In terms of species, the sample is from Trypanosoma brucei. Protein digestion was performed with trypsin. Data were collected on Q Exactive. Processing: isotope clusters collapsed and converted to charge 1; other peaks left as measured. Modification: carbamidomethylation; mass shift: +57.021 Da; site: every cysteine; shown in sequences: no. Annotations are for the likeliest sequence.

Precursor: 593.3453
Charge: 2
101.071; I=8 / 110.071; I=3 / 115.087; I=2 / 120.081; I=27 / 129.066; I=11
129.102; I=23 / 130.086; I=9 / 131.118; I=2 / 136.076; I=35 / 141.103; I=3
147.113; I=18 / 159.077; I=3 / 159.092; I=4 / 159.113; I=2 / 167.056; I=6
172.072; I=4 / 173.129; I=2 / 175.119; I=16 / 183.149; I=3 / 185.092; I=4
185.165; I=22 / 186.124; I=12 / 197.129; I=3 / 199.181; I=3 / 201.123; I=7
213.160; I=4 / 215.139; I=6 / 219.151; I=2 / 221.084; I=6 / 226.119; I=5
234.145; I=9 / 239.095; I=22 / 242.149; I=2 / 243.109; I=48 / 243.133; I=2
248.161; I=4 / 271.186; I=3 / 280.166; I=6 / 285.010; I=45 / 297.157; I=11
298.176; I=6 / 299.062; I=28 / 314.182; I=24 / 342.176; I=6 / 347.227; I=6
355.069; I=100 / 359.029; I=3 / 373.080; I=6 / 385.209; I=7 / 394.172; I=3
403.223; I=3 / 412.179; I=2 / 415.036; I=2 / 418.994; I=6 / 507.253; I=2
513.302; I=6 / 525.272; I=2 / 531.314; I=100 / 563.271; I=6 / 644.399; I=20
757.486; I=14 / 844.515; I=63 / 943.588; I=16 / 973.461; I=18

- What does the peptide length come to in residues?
  Peptide length = 12 residues.

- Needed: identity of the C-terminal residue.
  Lysine, symbol K.

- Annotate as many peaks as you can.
  147.113 = y1 +K, 234.145 = y2 +S, 347.227 = y3 +L, 531.314 = y5 +PS, 644.399 = y6 +I, 757.486 = y7 +L, 844.515 = y8 +S, 943.588 = y9 +V, 129.066 = b2 +AG, 243.109 = b3 +N, 342.176 = b4 +V, 129.102 = y1-H2O, 130.086 = y1-NH3, 513.302 = y5-H2O, 412.179 = b5-NH3, 525.272 = b6-NH3, 101.071 = a2, 314.182 = a4, 280.166 = IPS-H2O internal, 298.176 = IPS internal, 385.209 = PSLS internal

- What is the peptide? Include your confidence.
  1. AGNVSLIPSLSK, probability 0.99

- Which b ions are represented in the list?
  b2, b3 and b4.

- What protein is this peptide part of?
  poly(A)-specific ribonuclease (Tb06.3D8.300, Q583U3), residues 35 to 46.